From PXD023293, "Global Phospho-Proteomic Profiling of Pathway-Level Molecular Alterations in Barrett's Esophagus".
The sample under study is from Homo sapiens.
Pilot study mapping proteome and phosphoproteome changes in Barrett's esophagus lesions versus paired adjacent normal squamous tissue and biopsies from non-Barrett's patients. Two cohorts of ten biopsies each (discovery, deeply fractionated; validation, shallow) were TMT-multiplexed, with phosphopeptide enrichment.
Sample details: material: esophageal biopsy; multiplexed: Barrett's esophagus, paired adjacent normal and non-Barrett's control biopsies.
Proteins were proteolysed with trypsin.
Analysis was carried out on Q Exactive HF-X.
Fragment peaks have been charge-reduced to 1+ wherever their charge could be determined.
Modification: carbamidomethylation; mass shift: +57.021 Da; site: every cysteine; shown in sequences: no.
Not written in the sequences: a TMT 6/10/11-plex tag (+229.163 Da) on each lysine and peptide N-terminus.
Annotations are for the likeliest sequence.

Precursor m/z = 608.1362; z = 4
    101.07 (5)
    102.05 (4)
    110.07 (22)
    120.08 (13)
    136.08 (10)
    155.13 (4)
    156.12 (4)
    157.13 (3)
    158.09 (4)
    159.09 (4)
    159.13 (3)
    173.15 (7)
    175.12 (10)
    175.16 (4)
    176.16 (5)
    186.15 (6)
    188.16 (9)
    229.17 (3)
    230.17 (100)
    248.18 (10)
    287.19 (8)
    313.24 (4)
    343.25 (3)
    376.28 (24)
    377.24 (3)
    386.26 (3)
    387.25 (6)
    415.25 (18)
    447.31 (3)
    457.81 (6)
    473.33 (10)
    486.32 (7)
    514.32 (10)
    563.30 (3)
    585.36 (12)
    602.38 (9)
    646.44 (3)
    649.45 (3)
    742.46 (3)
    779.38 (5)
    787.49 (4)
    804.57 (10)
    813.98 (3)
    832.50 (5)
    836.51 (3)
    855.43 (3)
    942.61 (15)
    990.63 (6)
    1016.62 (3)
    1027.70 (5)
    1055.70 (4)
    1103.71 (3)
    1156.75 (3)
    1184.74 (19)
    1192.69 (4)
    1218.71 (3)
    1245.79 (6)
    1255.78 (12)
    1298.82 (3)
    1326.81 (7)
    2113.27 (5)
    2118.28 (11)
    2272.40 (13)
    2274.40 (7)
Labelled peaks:
- 101.07: imm(Q)
- 102.05: imm(E)
- 230.17: tag ion
- 287.19: b1
- 376.28: y1
- 387.25: a2
- 415.25: b2
- 486.32: a3
- 514.32: b3
- 585.36: b4
- 804.57: y3
- 942.61: b5
- 990.63: y5
- 1027.70: a6
- 1055.70: b6
- 1103.71: y6
- 1156.75: y7-H2O
- 1184.74: b7
- 1245.79: y8
- 1255.78: b8
- 1298.82: a9
- 1326.81: b9
Matches:
* GQVAKLEAALGEAKK: confident, 99%
Calculated monoisotopic mass: 2428.5189 Da
Precursor error: -1.3 ppm
Bond coverage: 12 of 14
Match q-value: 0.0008
Protein: Prelamin-A/C (LMNA, P02545)
Position in protein: 167-181
Taxon: Homo sapiens
Precursor neutral mass: 2428.516 Da
Residues the ladder does not order: G11-E12, A13-K14